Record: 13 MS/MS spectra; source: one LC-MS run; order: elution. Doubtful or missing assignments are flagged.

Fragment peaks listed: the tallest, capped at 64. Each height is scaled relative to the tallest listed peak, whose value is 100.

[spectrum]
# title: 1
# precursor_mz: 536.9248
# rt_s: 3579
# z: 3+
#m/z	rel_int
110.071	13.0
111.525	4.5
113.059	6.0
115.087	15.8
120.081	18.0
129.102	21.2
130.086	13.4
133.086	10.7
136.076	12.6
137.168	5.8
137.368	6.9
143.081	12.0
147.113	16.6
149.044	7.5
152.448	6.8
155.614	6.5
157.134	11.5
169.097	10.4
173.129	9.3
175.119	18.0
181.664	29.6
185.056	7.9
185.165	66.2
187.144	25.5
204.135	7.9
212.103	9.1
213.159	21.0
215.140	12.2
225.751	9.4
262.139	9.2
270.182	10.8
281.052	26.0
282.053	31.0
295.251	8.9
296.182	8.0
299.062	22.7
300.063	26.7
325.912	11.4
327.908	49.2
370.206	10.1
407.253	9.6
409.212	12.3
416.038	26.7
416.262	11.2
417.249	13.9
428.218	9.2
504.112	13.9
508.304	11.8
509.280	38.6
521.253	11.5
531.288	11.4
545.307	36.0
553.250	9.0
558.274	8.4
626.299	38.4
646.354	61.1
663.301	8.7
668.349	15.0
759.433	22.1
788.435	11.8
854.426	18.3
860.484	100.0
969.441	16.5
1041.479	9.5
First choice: AAVDPNADWHDQIR selected as M+1
Estimated probability: 0.90
Monoisotopic mass: 1606.7488 Da; Explained intensity: 13%; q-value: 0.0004; Protein's organism: Mycobacterium tuberculosis
Ions assigned: 110.071 = H immonium | 115.087 = a2 | 143.081 = b2 | 175.119 = y1 | 416.262 = y3 | 531.288 = y4 | 626.299 = y10++ | 668.349 = y5 | 854.426 = y6

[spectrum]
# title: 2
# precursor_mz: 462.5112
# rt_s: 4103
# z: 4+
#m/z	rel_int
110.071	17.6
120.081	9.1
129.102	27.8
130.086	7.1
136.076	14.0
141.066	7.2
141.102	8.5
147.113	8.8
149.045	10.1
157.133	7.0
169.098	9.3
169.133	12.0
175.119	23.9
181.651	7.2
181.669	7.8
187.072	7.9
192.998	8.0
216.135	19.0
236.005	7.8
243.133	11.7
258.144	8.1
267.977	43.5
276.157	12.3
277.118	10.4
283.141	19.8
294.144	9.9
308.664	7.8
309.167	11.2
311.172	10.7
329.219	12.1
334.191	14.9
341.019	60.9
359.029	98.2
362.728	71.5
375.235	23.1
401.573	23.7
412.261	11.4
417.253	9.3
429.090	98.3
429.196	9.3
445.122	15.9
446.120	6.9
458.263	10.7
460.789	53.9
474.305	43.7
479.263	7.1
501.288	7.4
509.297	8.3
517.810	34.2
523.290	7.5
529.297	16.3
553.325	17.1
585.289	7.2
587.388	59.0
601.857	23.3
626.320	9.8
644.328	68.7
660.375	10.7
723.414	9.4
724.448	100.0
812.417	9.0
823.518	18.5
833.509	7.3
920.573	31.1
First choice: SKIEADPANPVHLVTVR selected as M+1
Estimated probability: 0.99
Monoisotopic mass: 1845.0108 Da; Explained intensity: 58%; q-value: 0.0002; Protein's organism: Mycobacterium tuberculosis
Ions assigned: 110.071 = H immonium | 141.102 = int. PA-CO | 169.098 = int. PA | 175.119 = y1 | 187.072 = int. AD | 216.135 = b2 | 243.133 = int. IE | 283.141 = int. PAN | 311.172 = int. NPV | 329.219 = b3 | 334.191 = int. PVH | 362.728 = y6++ | 375.235 = y3 | 401.573 = y11+++ | 412.261 = y7++ | 429.196 = int. IEAD | 458.263 = b4 | 460.789 = y8++ | 474.305 = y4 | 479.263 = int. PANPV | 509.297 = y9-NH3++ | 517.810 = y9++ | 529.297 = b5 | 553.325 = y10++ | 587.388 = y5 | 601.857 = y11++ | 626.320 = b6-H2O | 644.328 = b6 | 724.448 = y6 | 812.417 = b8 | 823.518 = y7 | 920.573 = y8

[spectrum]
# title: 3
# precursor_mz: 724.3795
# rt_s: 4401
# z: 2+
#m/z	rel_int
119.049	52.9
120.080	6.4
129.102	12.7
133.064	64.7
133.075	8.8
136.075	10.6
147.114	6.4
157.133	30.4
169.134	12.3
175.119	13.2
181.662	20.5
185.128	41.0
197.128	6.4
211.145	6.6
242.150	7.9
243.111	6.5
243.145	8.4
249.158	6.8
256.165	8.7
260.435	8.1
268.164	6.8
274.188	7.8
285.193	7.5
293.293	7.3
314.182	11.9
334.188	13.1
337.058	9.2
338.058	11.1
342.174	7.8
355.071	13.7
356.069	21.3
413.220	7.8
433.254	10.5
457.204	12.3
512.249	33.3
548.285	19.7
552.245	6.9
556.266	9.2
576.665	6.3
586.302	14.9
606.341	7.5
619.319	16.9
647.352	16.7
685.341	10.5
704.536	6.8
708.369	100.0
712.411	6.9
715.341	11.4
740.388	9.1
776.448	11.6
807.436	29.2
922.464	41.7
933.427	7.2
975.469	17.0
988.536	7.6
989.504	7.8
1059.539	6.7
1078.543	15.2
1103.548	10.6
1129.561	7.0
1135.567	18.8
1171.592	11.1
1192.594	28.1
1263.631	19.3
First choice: LAAGGGVDVPVHVDAA
Estimated probability: 0.99
Monoisotopic mass: 1446.7467 Da; Explained intensity: 43%; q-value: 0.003; Protein's organism: Mycobacterium tuberculosis
Ions assigned: 157.133 = a2 | 185.128 = b2 | 256.165 = b3 | 334.188 = int. PVH | 433.254 = int. VPVH | 512.249 = y5 | 548.285 = int. PVHVD | 619.319 = int. PVHVDA | 708.369 = y7 | 740.388 = b9 | 807.436 = y8 | 922.464 = y9 | 1078.543 = y11 | 1135.567 = y12 | 1192.594 = y13 | 1263.631 = y14

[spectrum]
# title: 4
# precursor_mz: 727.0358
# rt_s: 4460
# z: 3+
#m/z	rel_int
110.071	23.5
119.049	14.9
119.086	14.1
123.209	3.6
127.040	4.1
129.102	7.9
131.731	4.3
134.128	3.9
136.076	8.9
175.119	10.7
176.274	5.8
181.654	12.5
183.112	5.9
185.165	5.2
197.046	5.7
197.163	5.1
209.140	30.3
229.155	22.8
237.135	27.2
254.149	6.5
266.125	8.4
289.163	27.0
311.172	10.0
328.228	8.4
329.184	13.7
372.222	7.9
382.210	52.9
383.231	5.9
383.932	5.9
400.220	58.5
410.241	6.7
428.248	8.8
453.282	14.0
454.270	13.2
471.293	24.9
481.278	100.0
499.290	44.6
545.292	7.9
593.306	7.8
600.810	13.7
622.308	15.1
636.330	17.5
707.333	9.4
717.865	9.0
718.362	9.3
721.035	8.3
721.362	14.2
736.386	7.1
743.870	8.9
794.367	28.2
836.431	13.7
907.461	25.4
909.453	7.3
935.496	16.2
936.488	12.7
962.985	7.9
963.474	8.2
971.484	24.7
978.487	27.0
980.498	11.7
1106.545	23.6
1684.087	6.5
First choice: HVENLVSGVHQALSTTTDNR selected as M+1
Estimated probability: 0.99
Monoisotopic mass: 2177.0825 Da; Explained intensity: 44%; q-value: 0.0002; Protein's organism: Mycobacterium tuberculosis
Ions assigned: 110.071 = H immonium | 175.119 = y1 | 209.140 = a2 | 237.135 = b2 | 289.163 = y2 | 400.220 = int. QALS | 593.306 = b5 | 600.810 = b11++ | 622.308 = y11++ | 636.330 = b12++ | 707.333 = y6 | 721.035 = precursor-NH3+++ | 736.386 = b14++ | 743.870 = y14++ | 794.367 = y7 | 836.431 = b8 | 907.461 = y8 | 935.496 = b9 | 962.985 = y18-NH3++ | 971.484 = y18++ | 978.487 = y9 | 1106.545 = y10

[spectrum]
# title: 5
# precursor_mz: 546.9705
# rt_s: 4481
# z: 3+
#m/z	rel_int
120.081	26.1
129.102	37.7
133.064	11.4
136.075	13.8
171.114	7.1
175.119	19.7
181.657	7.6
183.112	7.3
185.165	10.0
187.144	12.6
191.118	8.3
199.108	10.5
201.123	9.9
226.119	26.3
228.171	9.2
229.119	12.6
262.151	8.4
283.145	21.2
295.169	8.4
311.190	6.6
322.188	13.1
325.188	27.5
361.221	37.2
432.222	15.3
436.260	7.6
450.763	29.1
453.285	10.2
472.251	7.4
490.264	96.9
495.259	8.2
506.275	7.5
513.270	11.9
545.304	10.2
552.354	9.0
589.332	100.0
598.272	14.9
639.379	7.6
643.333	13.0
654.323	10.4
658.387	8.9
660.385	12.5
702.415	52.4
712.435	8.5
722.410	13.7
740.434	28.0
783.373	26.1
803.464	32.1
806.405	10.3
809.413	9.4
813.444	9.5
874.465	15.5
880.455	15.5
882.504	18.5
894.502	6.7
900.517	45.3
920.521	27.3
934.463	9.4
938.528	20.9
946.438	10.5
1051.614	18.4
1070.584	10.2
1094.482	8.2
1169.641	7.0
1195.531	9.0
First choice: AHIPQLVASQSAFAAK
Estimated probability: 0.55
Alternatives: something unlisted (confidence 0.45)
Ions assigned: 120.081 = F immonium | 129.102 = y1-H2O | 201.123 = y2-NH3 | 322.188 = b3 | 432.222 = y9-NH3++ | 436.260 = y4 | 490.264 = y10++ | 660.385 = b6 | 809.413 = y8 | 880.455 = y9

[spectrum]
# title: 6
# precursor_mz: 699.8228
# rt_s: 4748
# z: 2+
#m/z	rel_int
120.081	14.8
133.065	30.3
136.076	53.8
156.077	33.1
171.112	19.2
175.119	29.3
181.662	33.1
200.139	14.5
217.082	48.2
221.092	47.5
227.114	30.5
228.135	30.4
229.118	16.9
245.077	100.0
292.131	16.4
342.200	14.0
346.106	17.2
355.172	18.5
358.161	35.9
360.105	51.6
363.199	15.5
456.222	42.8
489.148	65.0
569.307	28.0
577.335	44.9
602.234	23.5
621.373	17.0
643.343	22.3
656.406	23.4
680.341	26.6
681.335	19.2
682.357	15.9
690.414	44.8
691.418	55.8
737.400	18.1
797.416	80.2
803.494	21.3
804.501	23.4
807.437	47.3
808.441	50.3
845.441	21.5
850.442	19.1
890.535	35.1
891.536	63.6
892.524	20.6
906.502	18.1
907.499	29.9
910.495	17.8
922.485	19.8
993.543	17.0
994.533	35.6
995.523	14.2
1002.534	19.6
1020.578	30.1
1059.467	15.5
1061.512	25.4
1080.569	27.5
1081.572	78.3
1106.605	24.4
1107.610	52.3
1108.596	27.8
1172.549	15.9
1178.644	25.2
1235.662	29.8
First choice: DEDELVELTQAH
Estimated probability: 0.99
Monoisotopic mass: 1397.6311 Da; Explained intensity: 30%; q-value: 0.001
Ions assigned: 156.077 = y1 | 217.082 = a2 | 227.114 = y2 | 245.077 = b2 | 355.172 = y3 | 358.161 = int. DEL | 360.105 = b3 | 456.222 = y4 | 489.148 = b4 | 569.307 = y5 | 602.234 = b5 | 680.341 = y6-H2O | 797.416 = y7 | 910.495 = y8

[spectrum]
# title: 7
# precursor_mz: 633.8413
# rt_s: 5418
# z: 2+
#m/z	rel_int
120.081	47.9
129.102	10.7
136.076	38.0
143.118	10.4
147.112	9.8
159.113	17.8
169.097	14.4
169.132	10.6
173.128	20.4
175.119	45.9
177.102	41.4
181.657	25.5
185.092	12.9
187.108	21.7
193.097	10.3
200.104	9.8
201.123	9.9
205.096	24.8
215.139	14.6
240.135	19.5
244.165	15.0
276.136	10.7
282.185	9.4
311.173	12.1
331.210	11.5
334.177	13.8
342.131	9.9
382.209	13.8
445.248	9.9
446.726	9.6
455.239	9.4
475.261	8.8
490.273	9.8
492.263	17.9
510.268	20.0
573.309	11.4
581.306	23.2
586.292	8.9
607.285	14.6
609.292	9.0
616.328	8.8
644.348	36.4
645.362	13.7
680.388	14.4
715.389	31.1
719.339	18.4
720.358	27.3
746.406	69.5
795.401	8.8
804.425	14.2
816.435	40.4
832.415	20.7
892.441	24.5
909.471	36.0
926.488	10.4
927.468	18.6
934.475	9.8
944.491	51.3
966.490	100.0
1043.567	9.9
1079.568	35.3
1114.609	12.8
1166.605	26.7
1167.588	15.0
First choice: VSLGYLSEIER selected as M+1
Estimated probability: 0.99
Monoisotopic mass: 1264.6663 Da; Explained intensity: 36%; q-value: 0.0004; Protein's organism: Mycobacterium tuberculosis
Ions assigned: 136.076 = Y immonium | 159.113 = a2 | 169.097 = b2-H2O | 175.119 = y1 | 187.108 = b2 | 282.185 = b3-H2O | 334.177 = int. LGY | 446.726 = y7-NH3++ | 455.239 = y7++ | 746.406 = y6 | 892.441 = y7-NH3 | 909.471 = y7 | 966.490 = y8 | 1079.568 = y9 | 1166.605 = y10

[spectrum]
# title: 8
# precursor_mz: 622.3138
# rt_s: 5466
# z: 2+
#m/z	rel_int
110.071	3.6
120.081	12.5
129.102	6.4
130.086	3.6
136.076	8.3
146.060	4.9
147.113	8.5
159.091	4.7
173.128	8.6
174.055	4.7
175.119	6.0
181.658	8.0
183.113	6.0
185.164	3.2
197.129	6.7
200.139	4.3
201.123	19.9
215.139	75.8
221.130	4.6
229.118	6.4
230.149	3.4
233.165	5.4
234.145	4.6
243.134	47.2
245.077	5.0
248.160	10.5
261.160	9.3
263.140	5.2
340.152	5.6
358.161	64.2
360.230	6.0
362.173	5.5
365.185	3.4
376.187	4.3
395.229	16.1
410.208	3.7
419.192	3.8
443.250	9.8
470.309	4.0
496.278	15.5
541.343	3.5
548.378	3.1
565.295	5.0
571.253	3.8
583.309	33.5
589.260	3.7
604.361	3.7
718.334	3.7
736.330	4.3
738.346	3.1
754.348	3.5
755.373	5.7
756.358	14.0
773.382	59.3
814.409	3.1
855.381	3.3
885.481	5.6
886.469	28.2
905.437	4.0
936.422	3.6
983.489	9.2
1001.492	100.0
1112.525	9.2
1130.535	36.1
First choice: LEDIW[Trp->Kynurenin]STFTK
Estimated probability: 0.90
Monoisotopic mass: 1242.6132 Da; Explained intensity: 77%; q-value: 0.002; Protein's organism: Mycobacterium tuberculosis
Ions assigned: 120.081 = F immonium | 129.102 = y1-H2O | 130.086 = y1-NH3 | 147.113 = y1 | 159.091 = W immonium | 201.123 = int. DI-CO | 215.139 = a2 | 229.118 = int. DI | 230.149 = y2-H2O | 243.134 = b2 | 245.077 = int. ED | 248.160 = y2 | 340.152 = b3-H2O | 358.161 = b3 | 395.229 = y3 | 419.192 = int. DIW[Trp->Kynurenin] | 496.278 = y4 | 565.295 = y5-H2O | 583.309 = y5 | 755.373 = y6-H2O | 756.358 = y6-NH3 | 773.382 = y6 | 886.469 = y7 | 983.489 = y8-H2O | 1001.492 = y8 | 1112.525 = y9-H2O | 1130.535 = y9

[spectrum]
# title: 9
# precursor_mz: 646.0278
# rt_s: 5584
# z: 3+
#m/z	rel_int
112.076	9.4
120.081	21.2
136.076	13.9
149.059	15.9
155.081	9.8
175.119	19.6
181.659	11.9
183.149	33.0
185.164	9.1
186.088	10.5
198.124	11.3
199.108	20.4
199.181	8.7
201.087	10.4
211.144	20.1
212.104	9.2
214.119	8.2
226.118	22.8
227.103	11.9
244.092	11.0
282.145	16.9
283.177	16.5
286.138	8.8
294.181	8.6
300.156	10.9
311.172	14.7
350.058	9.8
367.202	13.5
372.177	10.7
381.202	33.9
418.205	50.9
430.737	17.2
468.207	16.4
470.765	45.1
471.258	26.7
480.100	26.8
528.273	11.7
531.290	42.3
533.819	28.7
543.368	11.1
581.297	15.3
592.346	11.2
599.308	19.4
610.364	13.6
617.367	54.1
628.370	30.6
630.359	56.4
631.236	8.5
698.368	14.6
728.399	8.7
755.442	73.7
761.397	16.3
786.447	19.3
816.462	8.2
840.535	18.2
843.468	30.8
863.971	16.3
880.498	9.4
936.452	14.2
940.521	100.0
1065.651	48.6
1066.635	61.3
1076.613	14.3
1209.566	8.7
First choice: PLIENGHVFLAQPPLYK
Estimated probability: 0.45
Alternatives: something unlisted (confidence 0.55)
Ions assigned: 120.081 = F immonium | 136.076 = Y immonium | 183.149 = a2 | 211.144 = b2 | 381.202 = b7++ | 430.737 = b8++ | 617.367 = y5 | 728.399 = y6-NH3 | 761.397 = b7 | 816.462 = y7 | 1076.613 = y9

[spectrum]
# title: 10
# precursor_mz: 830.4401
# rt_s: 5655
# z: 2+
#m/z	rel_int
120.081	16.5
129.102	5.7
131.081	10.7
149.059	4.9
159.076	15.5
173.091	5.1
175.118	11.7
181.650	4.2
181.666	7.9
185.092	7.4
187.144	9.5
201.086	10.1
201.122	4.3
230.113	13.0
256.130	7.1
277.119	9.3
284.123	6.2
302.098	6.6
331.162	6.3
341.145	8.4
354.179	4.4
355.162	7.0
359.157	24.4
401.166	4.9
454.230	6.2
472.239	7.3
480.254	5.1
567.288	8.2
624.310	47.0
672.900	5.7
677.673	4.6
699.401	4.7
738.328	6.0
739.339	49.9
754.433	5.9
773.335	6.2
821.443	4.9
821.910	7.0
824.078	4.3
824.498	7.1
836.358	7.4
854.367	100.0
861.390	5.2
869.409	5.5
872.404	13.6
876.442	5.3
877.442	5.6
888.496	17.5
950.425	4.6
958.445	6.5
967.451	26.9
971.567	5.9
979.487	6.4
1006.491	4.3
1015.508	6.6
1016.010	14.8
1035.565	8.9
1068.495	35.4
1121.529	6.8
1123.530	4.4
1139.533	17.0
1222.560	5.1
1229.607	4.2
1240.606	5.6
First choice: NGVGPAQFPAM[Oxidation]LTALR selected as M+1
Estimated probability: 0.25
Alternatives: something unlisted (confidence 0.75)
Ions assigned: 120.081 = F immonium | 175.118 = y1 | 624.310 = b7 | 824.498 = y8-CH4SO | 888.496 = y8 | 971.567 = y9-CH4SO | 1035.565 = y9 | 1068.495 = b11-H2O

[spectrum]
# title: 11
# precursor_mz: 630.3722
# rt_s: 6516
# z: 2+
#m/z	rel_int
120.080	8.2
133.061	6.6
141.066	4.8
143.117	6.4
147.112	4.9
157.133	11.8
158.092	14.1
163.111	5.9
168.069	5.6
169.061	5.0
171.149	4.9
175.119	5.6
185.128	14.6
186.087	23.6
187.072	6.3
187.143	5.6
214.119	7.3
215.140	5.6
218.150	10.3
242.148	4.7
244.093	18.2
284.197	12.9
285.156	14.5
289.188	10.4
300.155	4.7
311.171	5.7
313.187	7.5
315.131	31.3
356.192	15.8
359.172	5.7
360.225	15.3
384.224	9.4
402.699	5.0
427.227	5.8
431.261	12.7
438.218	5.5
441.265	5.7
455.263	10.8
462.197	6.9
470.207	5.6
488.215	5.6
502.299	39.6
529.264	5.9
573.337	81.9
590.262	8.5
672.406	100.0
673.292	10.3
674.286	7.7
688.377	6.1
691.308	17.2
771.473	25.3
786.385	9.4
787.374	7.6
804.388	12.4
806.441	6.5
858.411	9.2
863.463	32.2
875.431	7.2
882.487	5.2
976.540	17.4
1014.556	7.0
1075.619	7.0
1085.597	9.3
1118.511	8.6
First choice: ALVLGGALDW[Trp->Kynurenin]LK
Estimated probability: 0.35
Alternatives: something unlisted (confidence 0.65)
Ions assigned: 147.112 = y1 | 157.133 = a2 | 185.128 = b2 | 284.197 = b3 | 806.441 = y7 | 863.463 = y8 | 976.540 = y9 | 1075.619 = y10

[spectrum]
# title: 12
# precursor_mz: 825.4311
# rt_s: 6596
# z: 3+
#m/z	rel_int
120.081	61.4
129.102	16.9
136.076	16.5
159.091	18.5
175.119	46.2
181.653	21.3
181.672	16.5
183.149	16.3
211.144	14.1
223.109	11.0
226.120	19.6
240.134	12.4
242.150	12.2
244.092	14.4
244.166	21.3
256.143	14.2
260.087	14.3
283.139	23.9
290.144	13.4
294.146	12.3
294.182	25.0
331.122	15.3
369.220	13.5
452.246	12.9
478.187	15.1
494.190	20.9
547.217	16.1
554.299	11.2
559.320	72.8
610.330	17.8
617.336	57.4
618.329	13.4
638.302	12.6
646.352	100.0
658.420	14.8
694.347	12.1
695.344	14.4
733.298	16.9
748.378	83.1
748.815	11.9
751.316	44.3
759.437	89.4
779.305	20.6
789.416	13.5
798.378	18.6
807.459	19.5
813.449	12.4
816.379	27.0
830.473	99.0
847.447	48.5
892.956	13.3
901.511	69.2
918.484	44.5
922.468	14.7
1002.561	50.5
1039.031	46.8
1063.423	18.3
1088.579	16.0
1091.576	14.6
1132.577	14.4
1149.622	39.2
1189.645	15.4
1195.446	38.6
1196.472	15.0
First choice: SSSESPAGIAQIGVTGLAVMGSNIAR selected as M+1
Estimated probability: 0.90
Monoisotopic mass: 2472.2642 Da; Explained intensity: 24%; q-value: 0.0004; Protein's organism: Mycobacterium tuberculosis
Ions assigned: 175.119 = y1 | 226.120 = int. PAG | 242.150 = int. AGI | 244.092 = b3-H2O | 478.187 = b5 | 617.336 = y6 | 748.378 = y7 | 798.378 = b9-H2O | 816.379 = b9 | 847.447 = y8 | 918.484 = y9 | 1088.579 = y11 | 1189.645 = y12

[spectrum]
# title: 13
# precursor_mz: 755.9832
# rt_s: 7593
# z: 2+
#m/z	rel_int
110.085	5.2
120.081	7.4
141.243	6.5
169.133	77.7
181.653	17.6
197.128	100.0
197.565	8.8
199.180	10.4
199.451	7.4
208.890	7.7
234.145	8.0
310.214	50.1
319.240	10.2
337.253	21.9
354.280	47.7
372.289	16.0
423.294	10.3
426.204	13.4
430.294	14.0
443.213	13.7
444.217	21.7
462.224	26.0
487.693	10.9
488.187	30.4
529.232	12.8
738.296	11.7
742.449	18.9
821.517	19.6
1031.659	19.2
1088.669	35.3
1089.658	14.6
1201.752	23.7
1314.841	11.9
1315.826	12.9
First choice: PVIIGPITFLLLSK
Estimated probability: 0.90
Monoisotopic mass: 1509.9534 Da; Explained intensity: 50%; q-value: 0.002; Protein's organism: Mycobacterium tuberculosis
Ions assigned: 120.081 = F immonium | 169.133 = a2 | 197.128 = b2 | 234.145 = y2 | 310.214 = b3 | 423.294 = b4 | 821.517 = y7 | 1031.659 = y9 | 1088.669 = y10 | 1201.752 = y11 | 1314.841 = y12

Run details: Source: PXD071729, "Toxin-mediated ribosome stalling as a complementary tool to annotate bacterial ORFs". This sample is of Mycobacterium tuberculosis H37Rv origin. Digested with trypsin. Measured on Orbitrap Eclipse.